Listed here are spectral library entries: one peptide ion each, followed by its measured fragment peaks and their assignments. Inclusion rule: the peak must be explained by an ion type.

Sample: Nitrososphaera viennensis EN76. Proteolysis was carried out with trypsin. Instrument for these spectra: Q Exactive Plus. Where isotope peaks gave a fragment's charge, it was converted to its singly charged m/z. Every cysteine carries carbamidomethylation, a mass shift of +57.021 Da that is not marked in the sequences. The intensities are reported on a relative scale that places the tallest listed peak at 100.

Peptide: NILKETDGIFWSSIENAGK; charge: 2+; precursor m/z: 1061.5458
200.1390 65 a2
204.1341 23 y2
228.1342 100 b2
242.1859 15 internal LK
275.1707 7 y3
341.2191 25 b3
389.2159 22 y4
518.2556 21 y5
598.3497 13 b5
805.4080 37 y8
814.4355 9 b7
984.5298 9 b9
991.4858 19 y9
1138.5493 39 y10
1308.6617 46 y12
1524.7465 23 y14
1635.7543 10 y15-18
1653.7648 43 y15
1781.8647 13 y16
Certainty: 99%